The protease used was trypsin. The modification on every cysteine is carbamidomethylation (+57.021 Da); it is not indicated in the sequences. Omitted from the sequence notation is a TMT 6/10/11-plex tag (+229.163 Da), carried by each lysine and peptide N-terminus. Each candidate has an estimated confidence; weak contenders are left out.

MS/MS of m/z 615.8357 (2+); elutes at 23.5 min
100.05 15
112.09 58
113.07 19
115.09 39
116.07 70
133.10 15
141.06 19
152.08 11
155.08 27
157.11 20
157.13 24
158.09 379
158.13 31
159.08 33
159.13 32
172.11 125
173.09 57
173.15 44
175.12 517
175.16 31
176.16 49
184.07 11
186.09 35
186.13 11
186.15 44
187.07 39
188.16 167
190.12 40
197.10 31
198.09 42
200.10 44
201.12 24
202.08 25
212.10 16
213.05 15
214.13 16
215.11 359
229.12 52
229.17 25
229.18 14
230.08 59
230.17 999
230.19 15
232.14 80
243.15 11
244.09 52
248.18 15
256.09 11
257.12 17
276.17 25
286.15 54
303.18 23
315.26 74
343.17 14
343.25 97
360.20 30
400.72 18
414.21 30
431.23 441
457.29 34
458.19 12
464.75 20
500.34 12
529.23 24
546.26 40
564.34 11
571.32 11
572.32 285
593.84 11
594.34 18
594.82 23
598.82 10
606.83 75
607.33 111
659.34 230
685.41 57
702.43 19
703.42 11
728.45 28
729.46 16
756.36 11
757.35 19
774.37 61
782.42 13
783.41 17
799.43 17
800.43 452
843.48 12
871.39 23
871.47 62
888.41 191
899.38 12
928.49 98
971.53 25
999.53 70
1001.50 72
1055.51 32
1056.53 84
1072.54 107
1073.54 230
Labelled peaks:
  175.12 y1+
  232.14 y2+
  303.18 y3+
  360.20 y4+
  431.23 y5+
  546.26 y6+
  659.34 y7+
  774.37 y8+
  888.41 y9+
  343.25 b1+
  457.29 b2+
  572.32 b3+
  685.41 b4+
  800.43 b5+
  871.47 b6+
  928.49 b7+
  999.53 b8+
  157.11 y1-H2O+
  158.09 y1-NH3+
  214.13 y2-H2O+
  215.11 y2-NH3+
  286.15 y3-NH3+
  343.17 y4-NH3+
  414.21 y5-NH3+
  529.23 y6-NH3+
  756.36 y8-H2O+
  757.35 y8-NH3+
  871.39 y9-NH3+
  782.42 b5-H2O+
  783.41 b5-NH3+
  315.26 a1+
  843.48 a6+
  971.53 a8+
  606.83 p-H2O++
  159.08 int DA-CO
  186.09 int GAG
  187.07 int DA
  200.10 int AGA
  201.12 int DL-CO
  202.08 int ND-CO
  229.12 int DL
  230.08 int ND
  244.09 int DAG
  257.12 int AGAG
  458.19 int NDLD
  112.09 Imm-R-NH3
  230.17 intact tag
  607.33 p-H2O++ M+1
Assignment: INDLDAGAGR [high, 99%]
Calculated monoisotopic mass: 1229.6567 Da
Protein match: Ribulose bisphosphate carboxylase/oxygenase activase, chloroplastic (HaLaN_03167, A0A699YMV4)
Residues: 209-218
Observed mass: 1229.657 Da
Residues whose order the peaks leave open: none